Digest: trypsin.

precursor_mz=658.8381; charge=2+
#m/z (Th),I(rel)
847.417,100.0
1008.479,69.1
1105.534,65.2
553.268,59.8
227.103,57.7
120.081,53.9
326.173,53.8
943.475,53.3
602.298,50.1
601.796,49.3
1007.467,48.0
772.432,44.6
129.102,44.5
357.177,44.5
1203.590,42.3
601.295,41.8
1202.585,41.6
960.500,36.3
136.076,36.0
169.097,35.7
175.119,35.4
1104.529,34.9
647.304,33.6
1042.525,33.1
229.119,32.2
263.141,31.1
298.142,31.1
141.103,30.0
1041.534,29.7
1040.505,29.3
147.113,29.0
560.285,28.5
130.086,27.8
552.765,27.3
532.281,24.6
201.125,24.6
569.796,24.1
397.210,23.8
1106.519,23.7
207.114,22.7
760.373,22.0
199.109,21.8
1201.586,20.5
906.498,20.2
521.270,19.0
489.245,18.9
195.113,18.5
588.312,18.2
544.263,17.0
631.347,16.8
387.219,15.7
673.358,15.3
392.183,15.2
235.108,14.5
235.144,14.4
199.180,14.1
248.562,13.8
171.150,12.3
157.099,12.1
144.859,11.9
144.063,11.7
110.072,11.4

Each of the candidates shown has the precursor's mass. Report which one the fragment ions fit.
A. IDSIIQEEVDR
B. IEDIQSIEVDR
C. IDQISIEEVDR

C: IDQISIEEVDR.

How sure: 99%
Fragment annotation: 175.119 y1; 201.125 a2; 229.119 b2; 357.177 b3; 602.298 y10(2+); 647.304 y5; 847.417 y7; 943.475 y8-NH3; 960.500 y8; 1203.590 y10